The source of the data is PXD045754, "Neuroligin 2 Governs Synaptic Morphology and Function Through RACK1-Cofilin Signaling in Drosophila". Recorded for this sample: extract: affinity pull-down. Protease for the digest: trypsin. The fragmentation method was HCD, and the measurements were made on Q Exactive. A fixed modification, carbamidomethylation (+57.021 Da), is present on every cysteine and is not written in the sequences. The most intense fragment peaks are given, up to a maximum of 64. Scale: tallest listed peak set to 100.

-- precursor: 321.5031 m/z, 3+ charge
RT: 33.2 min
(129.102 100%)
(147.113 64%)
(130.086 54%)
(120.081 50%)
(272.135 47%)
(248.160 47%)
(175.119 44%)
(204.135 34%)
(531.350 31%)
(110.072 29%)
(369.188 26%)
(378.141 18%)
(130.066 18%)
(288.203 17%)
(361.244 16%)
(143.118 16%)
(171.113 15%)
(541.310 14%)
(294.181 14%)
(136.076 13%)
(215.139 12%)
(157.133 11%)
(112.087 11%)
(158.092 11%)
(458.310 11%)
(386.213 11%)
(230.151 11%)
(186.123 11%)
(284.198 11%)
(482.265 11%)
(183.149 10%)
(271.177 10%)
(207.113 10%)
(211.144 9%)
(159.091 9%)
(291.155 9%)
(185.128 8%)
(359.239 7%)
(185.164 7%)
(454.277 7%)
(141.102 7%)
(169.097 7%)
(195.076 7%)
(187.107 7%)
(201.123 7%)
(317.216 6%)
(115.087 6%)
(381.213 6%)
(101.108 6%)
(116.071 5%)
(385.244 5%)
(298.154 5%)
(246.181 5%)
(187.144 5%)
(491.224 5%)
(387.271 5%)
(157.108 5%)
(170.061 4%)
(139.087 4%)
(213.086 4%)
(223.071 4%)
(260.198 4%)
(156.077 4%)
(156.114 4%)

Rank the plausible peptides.
KWTDDLGK
Est. probability: 95%

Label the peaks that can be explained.
101.108 = a1, 129.102 = y1-H2O, 130.086 = y1-NH3, 147.113 = y1, 158.092 = b2^2, 159.091 = W immonium, 186.123 = y2-H2O, 187.107 = y2-NH3, 204.135 = y2, 298.154 = b2-NH3, 317.216 = y3

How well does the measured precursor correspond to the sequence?
The error is +0.6 ppm relative to the theoretical m/z of 321.5029.

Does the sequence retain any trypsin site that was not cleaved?
1 left uncut: after K1.